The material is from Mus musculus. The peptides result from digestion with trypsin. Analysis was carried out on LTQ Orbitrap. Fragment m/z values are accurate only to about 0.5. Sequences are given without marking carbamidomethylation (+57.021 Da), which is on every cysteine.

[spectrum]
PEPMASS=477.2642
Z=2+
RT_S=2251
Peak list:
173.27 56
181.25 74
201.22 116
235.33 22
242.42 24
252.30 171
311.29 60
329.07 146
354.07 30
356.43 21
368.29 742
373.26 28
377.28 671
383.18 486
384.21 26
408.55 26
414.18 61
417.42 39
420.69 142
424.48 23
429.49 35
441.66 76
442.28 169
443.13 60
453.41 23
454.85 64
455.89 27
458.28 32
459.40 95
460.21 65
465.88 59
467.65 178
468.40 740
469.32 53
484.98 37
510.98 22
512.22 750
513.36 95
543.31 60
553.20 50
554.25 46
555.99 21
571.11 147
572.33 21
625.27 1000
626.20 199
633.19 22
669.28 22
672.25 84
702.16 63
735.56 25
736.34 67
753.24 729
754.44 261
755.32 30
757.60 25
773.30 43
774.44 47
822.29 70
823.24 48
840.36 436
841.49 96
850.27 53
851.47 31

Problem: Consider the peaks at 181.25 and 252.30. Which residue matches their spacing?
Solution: Observed difference: 71.05. Matching residue: alanine (A). Residue mass: 71.04.

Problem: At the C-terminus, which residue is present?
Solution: Arginine, R.

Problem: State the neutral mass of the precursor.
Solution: 952.514 Da, found by subtracting 1.00728 from the m/z and multiplying the difference by 2.

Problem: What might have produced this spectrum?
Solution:
  ISQLEMAR(+6.02) (confidence 99%)

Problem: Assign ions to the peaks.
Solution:
y1	181.25
y2	252.30
y3	383.18
y4	512.22
y5	625.27
y6	753.24
y6^2	377.28
y7	840.36
y7^2	420.69
b2	201.22
b3	329.07
b4	442.28
b5	571.11
b7	773.30
y6-17	736.34
y7-18	822.29
b5-18	553.20
prec-18^2	468.40
y3 13C	384.21
b4 13C	443.13
y4 13C	513.36
y5 13C	626.20
y7-18 13C	823.24
y7 13C	841.49

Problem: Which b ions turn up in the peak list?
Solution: b2, b3, b4, b5 and b7.

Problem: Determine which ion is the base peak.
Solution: The peak at m/z 625.27 belongs to y5, i.e. the last 5 residues (LEMAR), charge 1+.

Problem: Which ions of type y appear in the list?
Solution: y1, y2, y3, y4, y5, y6 and y7.